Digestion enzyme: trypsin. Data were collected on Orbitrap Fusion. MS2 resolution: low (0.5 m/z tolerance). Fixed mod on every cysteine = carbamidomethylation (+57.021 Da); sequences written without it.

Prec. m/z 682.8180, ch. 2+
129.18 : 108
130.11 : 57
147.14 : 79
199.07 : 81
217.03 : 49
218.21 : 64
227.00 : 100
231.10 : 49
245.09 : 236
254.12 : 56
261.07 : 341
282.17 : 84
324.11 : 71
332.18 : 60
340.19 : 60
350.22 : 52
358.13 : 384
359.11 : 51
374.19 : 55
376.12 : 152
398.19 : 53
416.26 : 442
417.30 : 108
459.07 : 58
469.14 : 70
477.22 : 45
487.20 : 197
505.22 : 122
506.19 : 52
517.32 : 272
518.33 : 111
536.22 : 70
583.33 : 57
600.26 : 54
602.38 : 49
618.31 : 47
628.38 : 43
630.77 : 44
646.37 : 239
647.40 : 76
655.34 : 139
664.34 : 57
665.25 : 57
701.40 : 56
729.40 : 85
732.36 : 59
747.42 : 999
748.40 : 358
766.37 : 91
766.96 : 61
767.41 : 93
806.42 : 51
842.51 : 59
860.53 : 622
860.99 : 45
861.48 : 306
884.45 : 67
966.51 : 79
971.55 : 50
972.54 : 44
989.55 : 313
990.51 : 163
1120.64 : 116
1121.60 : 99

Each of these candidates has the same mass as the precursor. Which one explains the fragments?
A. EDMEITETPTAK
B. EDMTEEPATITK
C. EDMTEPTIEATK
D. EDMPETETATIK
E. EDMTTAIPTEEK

A = EDMEITETPTAK. The counts of b and y ions that match are 15 for A, 8 for B, 8 for C, 8 for D and 9 for E.

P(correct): 0.99
Ions assigned: 129.18: y1-H2O, 147.14: y1, 217.03: a2, 218.21: y2, 227.00: b2-H2O, 245.09: b2, 358.13: b3-H2O, 374.19: y7 2+, 376.12: b3, 398.19: y4-H2O, 416.26: y4, 417.30: y4 M+1, 477.22: a4, 487.20: b4-H2O, 505.22: b4, 506.19: b4 M+1, 517.32: y5, 518.33: y5 M+1, 600.26: b5-H2O, 618.31: b5, 628.38: y6-H2O, 646.37: y6, 647.40: y6 M+1, 701.40: b6-H2O, 729.40: y7-H2O, 747.42: y7, 748.40: y7 M+1, 842.51: y8-H2O, 860.53: y8, 971.55: y9-H2O, 989.55: y9, 990.51: y9 M+1, 1120.64: y10, 1121.60: y10 M+1